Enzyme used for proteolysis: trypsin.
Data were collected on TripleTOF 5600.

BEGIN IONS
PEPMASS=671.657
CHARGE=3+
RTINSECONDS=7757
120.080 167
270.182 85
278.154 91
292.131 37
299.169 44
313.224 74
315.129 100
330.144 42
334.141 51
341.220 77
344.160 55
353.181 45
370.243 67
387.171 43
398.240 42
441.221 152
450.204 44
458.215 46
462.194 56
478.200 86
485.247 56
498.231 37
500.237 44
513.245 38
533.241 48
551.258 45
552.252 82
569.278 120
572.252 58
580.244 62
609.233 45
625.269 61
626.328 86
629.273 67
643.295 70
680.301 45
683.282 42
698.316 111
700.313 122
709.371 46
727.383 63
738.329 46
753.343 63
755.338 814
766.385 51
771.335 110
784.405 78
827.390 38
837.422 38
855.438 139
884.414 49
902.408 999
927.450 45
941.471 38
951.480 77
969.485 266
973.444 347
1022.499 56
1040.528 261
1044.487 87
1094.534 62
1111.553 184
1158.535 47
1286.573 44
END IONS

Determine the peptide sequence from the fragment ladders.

The 3+ precursor at m/z 671.657 corresponds to a neutral mass of 2011.949 Da.

Stepping through the y ions from the C-terminus, beginning from water plus a proton (19.018):
y2 278.154: +259.136 = possibly K + M (order not shown)
y3 441.221: +163.067 = Y
y4 569.278: +128.057 = Q
y5 698.316: +129.038 = E
y6 755.338: +57.022 = G
y7 902.408: +147.070 = F
y8 973.444: +71.036 = A
y9 1044.487: +71.043 = A
y10 1158.535: +114.048 = N
MH+ - last y ion: 854.42 = unidentified residues

b ladder from the N-terminus, baseline proton = 1.007:
b? 270.182: +269.175 = possibly L/I + R (order not shown)
b? 341.220: +71.038 = A
b? 398.240: +57.020 = G
b? 626.328: +228.088 = possibly M + P, or N + N (order not shown)
b? 727.383: +101.055 = T
b? 784.405: +57.022 = G
b? 855.438: +71.033 = A
b? 969.485: +114.047 = N
b? 1040.528: +71.043 = A
b? 1111.553: +71.025 = A

The steps fix [269.175 Da]AG[228.088 Da]TGANAAFGEQY[259.136 Da], where a mass stands for residues that they leave open.

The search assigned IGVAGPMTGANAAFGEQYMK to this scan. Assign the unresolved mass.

- IGV: calculated 269.174, observed 269.175
- PM: calculated 228.093, observed 228.088
- MK: calculated 259.135, observed 259.136
Calculated mass 2011.950 Da; observed 2011.949 Da.

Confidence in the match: 99%
Ion assignments: immonium F (120.08), b3 (270.18), y2 (278.15), internal QY (292.13), a4 (313.22), internal GEQ (315.13), internal FGE (334.14), b4 (341.22), internal TGAN (344.16), a5 (370.24), internal GPMT (387.17), b5 (398.24), y3 (441.22), y4-NH3 (552.25), y4 (569.28), internal PMTGAN (572.25), b7 (626.33), y5-H2O (680.30), y5 (698.32), b8-H2O (709.37), b8 (727.38), y6 (755.34), b9-H2O (766.39), b9 (784.41), b10-H2O (837.42), b10 (855.44), y7-H2O (884.41), y7 (902.41), b11-H2O (951.48), b11 (969.49), y8 (973.44), b12-H2O (1022.50), b12 (1040.53), y9 (1044.49), b13-NH3 (1094.53), b13 (1111.55), y10 (1158.54), y12 (1286.57)